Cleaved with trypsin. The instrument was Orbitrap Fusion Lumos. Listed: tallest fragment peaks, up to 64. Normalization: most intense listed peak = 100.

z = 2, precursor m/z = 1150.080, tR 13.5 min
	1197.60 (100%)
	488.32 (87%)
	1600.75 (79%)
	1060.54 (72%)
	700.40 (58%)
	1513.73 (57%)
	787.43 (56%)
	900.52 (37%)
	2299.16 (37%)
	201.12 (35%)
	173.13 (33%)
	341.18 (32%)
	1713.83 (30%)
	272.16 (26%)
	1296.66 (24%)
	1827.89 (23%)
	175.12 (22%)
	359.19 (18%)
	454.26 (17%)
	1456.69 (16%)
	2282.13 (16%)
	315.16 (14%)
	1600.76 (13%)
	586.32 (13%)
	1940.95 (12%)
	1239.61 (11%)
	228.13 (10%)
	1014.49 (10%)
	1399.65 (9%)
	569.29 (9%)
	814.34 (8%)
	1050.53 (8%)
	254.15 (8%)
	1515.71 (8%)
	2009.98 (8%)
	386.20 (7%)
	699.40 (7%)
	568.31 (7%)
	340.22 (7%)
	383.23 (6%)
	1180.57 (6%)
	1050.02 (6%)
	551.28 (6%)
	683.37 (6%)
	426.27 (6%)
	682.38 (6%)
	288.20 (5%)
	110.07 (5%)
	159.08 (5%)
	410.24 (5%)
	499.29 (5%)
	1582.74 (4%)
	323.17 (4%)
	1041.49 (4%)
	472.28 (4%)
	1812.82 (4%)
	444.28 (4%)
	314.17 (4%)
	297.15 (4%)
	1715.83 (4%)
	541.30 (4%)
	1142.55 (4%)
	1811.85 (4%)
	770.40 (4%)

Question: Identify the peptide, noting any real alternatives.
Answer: SLASLNLSGC[Carbamidomethyl]VHC[Carbamidomethyl]LSPDSLLR [99%]

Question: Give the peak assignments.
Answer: y1 at 175.12; y2 at 288.20; y4 at 488.32; y6 at 700.40; y7 at 787.43; y8 at 900.52; y9 at 1060.54; y10 at 1197.60; y11 at 1296.66; y12 at 1456.69; y13 at 1513.73; y14 at 1600.76; y15 at 1713.83; y16 at 1827.89; y17 at 1940.95; y18++ at 1014.49; y19++ at 1050.02; b2 at 201.12; b3 at 272.16; b4 at 359.19; b5 at 472.28; b6 at 586.32; b7 at 699.40; b12 at 1239.61; b13 at 1399.65; b17 at 1811.85; y6-NH3 at 683.37; y7-NH3 at 770.40; y10-NH3 at 1180.57; y18-H2O at 2009.98; y19-NH3++ at 1041.49; b3-H2O at 254.15; b4-H2O at 341.18; b5-H2O at 454.26; b6-H2O at 568.31; b6-NH3 at 569.29; b7-NH3 at 682.38; b15-NH3 at 1582.74; a2 at 173.13; a5 at 444.28; precursor at 2299.16; AS internal at 159.08; LN internal at 228.13; SLN-H2O internal at 297.15; SLN internal at 315.16; ASLN internal at 386.20; imm H at 110.07; y19++ isotope at 1050.53

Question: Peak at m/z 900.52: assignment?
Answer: m/z 900.52 corresponds to y8, i.e. the last 8 residues (LSPDSLLR), charge 1+.

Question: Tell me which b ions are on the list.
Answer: b2, b3, b4, b5, b6, b7, b12, b13 and b17.

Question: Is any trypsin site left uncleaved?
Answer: Missed cleavages: none.

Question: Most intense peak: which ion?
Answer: m/z 1197.60 is due to y10, that is, the last 10 residues (HCLSPDSLLR), charge 1+.